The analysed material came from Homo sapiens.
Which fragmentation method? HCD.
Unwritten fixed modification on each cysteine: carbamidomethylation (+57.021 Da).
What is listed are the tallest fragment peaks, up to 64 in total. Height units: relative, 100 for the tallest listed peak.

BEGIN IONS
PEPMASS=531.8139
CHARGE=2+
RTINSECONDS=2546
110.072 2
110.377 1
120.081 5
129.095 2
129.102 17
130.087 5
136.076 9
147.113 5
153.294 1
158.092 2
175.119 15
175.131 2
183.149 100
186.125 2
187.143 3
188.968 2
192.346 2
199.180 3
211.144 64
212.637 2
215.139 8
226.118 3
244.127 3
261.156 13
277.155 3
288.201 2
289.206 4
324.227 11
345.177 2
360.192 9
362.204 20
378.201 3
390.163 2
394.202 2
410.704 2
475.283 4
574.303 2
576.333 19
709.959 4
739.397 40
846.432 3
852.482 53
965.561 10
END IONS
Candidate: PIIYTLTNK
Match confidence: secure
PTMs: none
Molecular formula: C50H83N11O14
Mass error: +1.1 ppm
Explained intensity: 86%
Backbone bonds with an ion: 8 of 8
From protein: Sphingosine 1-phosphate receptor 1 (S1PR1, P21453)
Location: 308-316
Observed mass: 1061.613 Da
Order not fixed by the main ion series: none
Fragment ions: y_1+ 147.113, y_2+ 261.156, y_3+ 362.204, y_4+ 475.283, y_5+ 576.333, y_6+ 739.397, y_7+ 852.482, y_8+ 965.561, b_2+ 211.144, b_3+ 324.227, y_1-H2O+ 129.102, y_1-NH3+ 130.087, y_2-NH3+ 244.127, y_3-NH3+ 345.177, a_2+ 183.149, TL-CO internal 187.143, TL internal 215.139, IY internal 277.155, IYT-H2O internal 360.192, IYT internal 378.201, imm(Y) 136.076